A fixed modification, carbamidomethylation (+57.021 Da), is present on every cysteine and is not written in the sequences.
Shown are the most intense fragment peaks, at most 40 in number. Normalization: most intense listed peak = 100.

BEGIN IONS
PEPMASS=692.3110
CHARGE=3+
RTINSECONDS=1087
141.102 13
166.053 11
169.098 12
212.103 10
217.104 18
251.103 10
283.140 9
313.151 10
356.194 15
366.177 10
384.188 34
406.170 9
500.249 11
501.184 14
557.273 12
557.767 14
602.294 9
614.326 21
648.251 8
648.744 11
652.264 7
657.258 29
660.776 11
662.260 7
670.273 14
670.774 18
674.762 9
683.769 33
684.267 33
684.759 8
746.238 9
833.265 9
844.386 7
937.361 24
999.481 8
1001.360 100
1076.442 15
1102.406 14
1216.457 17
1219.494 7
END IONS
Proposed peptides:
1) KEDESQTEEPSNSPSPGTR	60%
Labelled peaks: 614.326 is y(6), 999.481 is y(10), 500.249 is y(10)^2, 1076.442 is b(9)

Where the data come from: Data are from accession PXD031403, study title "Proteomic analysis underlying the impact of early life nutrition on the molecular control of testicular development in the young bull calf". Source organism: Bos taurus. Experimental condition: material: testes parenchyma. The peptides come from proteins digested with trypsin. The mass spectrometer used was Q Exactive, with HCD as the fragmentation method.